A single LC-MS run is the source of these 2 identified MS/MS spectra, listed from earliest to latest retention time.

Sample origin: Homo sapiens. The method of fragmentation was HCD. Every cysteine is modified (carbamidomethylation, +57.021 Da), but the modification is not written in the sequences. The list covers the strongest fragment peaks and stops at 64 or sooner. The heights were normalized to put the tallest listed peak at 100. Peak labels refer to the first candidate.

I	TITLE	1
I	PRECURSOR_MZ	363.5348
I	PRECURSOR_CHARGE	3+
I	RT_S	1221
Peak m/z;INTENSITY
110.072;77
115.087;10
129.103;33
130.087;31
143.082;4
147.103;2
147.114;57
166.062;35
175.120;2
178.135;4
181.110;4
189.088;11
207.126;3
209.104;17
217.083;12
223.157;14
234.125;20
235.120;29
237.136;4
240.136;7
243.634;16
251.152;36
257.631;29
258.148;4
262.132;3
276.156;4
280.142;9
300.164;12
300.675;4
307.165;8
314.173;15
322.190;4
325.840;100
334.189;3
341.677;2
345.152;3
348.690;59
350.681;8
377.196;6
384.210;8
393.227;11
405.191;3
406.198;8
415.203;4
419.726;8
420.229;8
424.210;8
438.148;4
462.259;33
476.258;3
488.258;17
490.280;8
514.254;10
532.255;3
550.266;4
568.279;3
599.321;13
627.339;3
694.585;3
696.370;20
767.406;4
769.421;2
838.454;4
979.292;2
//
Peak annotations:
147.114  y1
276.156  y2
462.259  y4
599.321  y5
300.164  y5 2+
696.370  y6
348.690  y6 2+
767.406  y7
384.210  y7 2+
838.454  y8
419.726  y8 2+
488.258  y9 2+
325.840  y9 3+
251.152  b2
322.190  b3
393.227  b4
490.280  b5
627.339  b6
314.173  b6 2+
129.103  y1-H2O
130.087  y1-NH3
258.148  y2-H2O
223.157  a2
115.087  int(AA-CO)
143.082  int(AA)
181.110  int(HA-CO)
189.088  int(SE-CO)
207.126  int(PH-CO)
209.104  int(HA)
217.083  int(SE)
235.120  int(PH)
237.136  int(HV)
240.136  int(AAP)
280.142  int(HAA)
334.189  int(PHV)
377.196  int(HAAP)
550.266  int(PHVSE)
110.072  imm(H)
420.229  y8 2+ iso1
ID: IHAAPHVSEK
Probability correct: 99%

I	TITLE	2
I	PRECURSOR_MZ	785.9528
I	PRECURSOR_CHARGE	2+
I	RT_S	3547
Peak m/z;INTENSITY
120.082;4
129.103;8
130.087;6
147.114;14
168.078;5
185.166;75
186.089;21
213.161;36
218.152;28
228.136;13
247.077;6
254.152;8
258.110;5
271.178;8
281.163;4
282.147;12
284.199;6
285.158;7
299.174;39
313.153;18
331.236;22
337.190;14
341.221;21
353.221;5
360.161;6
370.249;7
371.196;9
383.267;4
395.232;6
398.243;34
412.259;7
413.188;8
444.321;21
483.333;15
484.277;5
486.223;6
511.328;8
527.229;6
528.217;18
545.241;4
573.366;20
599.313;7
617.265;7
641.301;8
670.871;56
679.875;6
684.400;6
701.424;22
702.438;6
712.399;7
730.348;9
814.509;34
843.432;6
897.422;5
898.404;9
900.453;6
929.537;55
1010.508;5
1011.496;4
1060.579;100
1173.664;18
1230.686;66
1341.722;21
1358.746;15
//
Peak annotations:
147.114  y1
218.152  y2
331.236  y3
444.321  y4
573.366  y5
701.424  y6
814.509  y7
929.537  y8
1060.579  y9
1173.664  y10
1230.686  y11
1358.746  y12
679.875  y12 2+
213.161  b2
341.221  b3
398.243  b4
511.328  b5
129.103  y1-H2O
130.087  y1-NH3
684.400  y6-NH3
1341.722  y12-NH3
670.871  y12-H2O 2+
185.166  a2
370.249  a4
483.333  a5
186.089  int(QG)
228.136  int(VQ)
247.077  int(MD)
258.110  int(QE)
285.158  int(VQG)
299.174  int(QGI)
360.161  int(IMD)
371.196  int(LQE)
484.277  int(LQEL)
486.223  int(DLQE)
ID: LVQGIMDLQELLAK
Probability correct: 99%